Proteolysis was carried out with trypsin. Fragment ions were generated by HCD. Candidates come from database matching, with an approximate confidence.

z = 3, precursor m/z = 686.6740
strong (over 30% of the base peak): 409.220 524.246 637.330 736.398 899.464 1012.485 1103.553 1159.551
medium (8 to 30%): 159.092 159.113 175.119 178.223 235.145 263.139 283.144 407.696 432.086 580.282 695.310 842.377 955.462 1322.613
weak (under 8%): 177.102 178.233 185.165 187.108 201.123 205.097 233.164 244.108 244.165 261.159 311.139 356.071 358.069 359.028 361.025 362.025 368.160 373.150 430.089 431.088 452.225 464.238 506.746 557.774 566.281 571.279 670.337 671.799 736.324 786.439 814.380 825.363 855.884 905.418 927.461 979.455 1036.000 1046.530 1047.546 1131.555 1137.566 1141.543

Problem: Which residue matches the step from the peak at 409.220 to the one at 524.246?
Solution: A gap of 115.026 fits aspartate (D), residue mass 115.027.

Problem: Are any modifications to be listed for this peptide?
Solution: No.

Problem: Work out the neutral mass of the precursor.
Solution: From (m/z − 1.00728) × 3 we get 2057.000 Da.

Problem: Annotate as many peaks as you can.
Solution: [(175.119, "y1"), (177.102, "int(GF-CO)"), (205.097, "int(GF)"), (233.164, "int(FL-CO)"), (235.145, "int(YV-CO)"), (261.159, "int(FL)"), (263.139, "int(YV)"), (283.144, "int(FY-CO)"), (311.139, "int(FY)"), (368.160, "int(GFY)"), (409.220, "y3"), (452.225, "b5"), (506.746, "b10++"), (524.246, "y4"), (571.279, "b11-H2O++"), (580.282, "b6"), (637.330, "y5"), (695.310, "b7"), (736.398, "y6"), (814.380, "a8"), (842.377, "b8"), (899.464, "y7"), (955.462, "b9"), (1012.485, "b10"), (1046.530, "y8"), (1103.553, "y9"), (1131.555, "a11"), (1141.543, "b11-H2O"), (1159.551, "b11"), (1322.613, "b12")]

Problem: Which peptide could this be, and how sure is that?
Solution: GSAVHQDFLGFYVLDSFR, probability 99%

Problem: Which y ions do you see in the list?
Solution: y1, y3, y4, y5, y6, y7, y8 and y9.

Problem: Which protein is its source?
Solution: Inter-alpha-trypsin inhibitor heavy chain H1 (Itih1, Q61702), residues 801 to 818.

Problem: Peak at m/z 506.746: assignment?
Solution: The signal at m/z 506.746 corresponds to b10++, namely the first 10 residues (GSAVHQDFLG), charge 2+.

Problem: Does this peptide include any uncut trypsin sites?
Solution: No missed cleavages.